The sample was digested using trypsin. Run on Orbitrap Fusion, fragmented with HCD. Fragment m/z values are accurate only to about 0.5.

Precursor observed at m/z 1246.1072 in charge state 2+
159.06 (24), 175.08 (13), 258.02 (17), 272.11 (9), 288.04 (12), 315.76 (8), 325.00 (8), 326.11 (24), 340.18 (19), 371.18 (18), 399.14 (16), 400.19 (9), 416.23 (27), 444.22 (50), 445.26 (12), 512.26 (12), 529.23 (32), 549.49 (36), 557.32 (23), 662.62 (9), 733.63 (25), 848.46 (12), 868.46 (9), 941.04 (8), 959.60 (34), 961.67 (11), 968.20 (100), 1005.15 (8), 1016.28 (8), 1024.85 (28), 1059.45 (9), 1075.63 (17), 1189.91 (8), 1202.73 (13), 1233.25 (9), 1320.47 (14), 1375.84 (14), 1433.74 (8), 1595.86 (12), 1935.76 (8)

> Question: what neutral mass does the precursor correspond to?
It is 2490.200 Da, since (m/z − 1.00728) × 2 gives that value.

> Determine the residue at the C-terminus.
Residue: arginine (R).

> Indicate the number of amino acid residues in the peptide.
The peptide is 22 residues long.

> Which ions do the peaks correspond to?
y1 (175.08) | y2 (288.04) | y4 (549.49) | y5 (662.62) | y6 (733.63) | y7 (848.46) | y8 (961.67) | y9 (1075.63) | y12 (1375.84) | y14 (1595.86) | y17²⁺ (968.20) | y18²⁺ (1024.85) | b3 (258.02) | b4 (444.22) | b5 (557.32) | b9 (1059.45) | a4 (416.23) | a5 (529.23) | a8 (868.46) | Imm-W (159.06) | b4 M+1 (445.26)

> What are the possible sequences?
AGEWIPNQYGGNENLDAINFLR (99%)

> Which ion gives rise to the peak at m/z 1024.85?
The annotation at m/z 1024.85 is y18²⁺, which stands for the last 18 residues (IPNQYGGNENLDAINFLR), charge 2+.

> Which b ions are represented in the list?
b3, b4, b5 and b9.

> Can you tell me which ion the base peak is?
m/z: 968.20 | Ion: y17²⁺ | Description: the last 17 residues (PNQYGGNENLDAINFLR), charge 2+

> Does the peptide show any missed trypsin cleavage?
No missed cleavages.